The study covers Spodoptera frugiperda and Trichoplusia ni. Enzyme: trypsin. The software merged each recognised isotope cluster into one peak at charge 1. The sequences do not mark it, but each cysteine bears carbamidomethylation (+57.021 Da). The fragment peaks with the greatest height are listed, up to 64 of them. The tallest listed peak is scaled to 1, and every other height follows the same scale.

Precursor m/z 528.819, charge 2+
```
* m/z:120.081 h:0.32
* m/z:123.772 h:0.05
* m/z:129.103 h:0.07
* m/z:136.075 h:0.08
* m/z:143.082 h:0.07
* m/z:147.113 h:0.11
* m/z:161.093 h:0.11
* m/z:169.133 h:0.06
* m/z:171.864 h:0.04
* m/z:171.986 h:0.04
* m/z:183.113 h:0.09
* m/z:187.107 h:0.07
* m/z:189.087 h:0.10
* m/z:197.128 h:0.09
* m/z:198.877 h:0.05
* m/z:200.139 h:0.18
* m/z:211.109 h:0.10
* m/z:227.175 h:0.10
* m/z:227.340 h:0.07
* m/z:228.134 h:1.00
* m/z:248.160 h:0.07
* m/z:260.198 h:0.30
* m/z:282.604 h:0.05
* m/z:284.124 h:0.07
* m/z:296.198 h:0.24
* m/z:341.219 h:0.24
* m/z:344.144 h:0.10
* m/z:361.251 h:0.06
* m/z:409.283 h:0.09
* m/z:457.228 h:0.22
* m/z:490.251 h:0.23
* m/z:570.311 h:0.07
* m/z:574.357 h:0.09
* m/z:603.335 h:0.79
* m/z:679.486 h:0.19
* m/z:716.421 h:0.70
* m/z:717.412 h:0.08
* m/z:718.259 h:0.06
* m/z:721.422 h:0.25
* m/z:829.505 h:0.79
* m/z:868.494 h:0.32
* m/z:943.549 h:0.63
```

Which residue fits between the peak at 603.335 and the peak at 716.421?
A gap of 113.086 fits leucine or isoleucine (L/I), residue mass 113.084.

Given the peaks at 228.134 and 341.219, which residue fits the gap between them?
Gap of 113.085 observed, consistent with residue mass 113.084 for leucine or isoleucine (L/I).

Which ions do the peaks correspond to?
147.113 y1; 260.198 y2; 490.251 y4; 603.335 y5; 716.421 y6; 829.505 y7; 943.549 y8; 228.134 b2; 341.219 b3; 129.103 y1-H2O; 211.109 b2-NH3; 200.139 a2; 227.175 int(IL); 344.144 int(IN[Deamidated]D); 457.228 int(LIN[Deamidated]D)

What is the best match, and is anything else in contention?
INILIN[Deamidated]DIK
Confidence: 95%
Not ruled out: none

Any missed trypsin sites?
None present.

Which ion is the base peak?
m/z 228.134 = b2; the first 2 residues (IN), charge 1+.